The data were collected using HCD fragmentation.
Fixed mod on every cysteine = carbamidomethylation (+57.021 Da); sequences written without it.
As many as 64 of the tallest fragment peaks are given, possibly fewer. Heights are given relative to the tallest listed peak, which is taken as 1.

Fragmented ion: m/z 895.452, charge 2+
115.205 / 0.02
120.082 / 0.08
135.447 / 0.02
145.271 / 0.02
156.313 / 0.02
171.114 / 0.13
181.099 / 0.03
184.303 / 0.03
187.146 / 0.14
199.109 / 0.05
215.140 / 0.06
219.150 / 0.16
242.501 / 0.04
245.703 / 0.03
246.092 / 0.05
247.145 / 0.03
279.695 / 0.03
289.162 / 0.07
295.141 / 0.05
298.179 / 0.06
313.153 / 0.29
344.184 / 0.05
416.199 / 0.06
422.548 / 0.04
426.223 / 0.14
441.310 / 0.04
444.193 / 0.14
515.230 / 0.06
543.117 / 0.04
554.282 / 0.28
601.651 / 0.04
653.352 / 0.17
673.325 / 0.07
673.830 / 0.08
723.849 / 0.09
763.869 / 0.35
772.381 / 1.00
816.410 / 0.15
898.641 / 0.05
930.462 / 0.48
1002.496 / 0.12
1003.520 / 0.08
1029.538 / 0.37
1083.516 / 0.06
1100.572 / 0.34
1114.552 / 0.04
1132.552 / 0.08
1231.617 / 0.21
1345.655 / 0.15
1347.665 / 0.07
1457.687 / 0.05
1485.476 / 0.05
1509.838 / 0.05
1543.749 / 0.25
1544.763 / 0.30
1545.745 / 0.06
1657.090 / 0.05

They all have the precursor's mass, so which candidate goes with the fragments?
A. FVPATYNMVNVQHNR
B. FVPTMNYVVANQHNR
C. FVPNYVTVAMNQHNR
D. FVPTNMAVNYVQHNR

Choice D, FVPTNMAVNYVQHNR.

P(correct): 99%
Peak annotations:
* 772.381 = y13++
* 930.462 = y7
* 1029.538 = y8
* 763.869 = y13-NH3++
* 1100.572 = y9
* 1544.763 = y13 13C
* 313.153 = internal PTN
* 554.282 = y4
* 1543.749 = y13
* 1231.617 = y10
* 653.352 = y5
* 219.150 = a2
* 1345.655 = y11
* 816.410 = y6
* 426.223 = y3
* 444.193 = internal PTNM
* 171.114 = internal AV
* 723.849 = y12++
* 673.830 = y11++ 13C
* 120.082 = Imm-F
* 1347.665 = b12-NH3
* 289.162 = y2
* 673.325 = y11++
* 515.230 = internal PTNMA
* 416.199 = internal NMAV
* 298.179 = internal VPT
* 199.109 = internal PT
* 295.141 = internal PTN-H2O
* 246.092 = internal NM
* 181.099 = internal PT-H2O
* 247.145 = b2